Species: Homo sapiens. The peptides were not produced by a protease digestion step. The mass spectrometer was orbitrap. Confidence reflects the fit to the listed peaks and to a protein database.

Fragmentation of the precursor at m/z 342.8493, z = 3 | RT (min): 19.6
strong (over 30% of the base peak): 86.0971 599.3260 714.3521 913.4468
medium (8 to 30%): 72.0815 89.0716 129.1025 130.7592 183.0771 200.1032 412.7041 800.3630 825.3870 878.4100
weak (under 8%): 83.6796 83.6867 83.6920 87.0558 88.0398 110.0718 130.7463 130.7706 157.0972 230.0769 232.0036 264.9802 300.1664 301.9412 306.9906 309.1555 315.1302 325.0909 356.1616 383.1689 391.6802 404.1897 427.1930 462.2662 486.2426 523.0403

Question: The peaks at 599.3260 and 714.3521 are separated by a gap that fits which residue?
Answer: The observed gap, 115.0261, agrees with the residue mass of aspartate (D), 115.0269.

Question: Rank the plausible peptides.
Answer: IAQDHRSSL
ID confidence: 0.99

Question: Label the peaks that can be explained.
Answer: 462.2662: y4, 599.3260: y5, 300.1664: y5++, 714.3521: y6, 913.4468: y8, 825.3870: y7-NH3, 412.7041: y7-H2O++, 878.4100: b8-NH3, 200.1032: int. AQ, 315.1302: int. AQD, 86.0971: imm L/I, 88.0398: imm D, 110.0718: imm H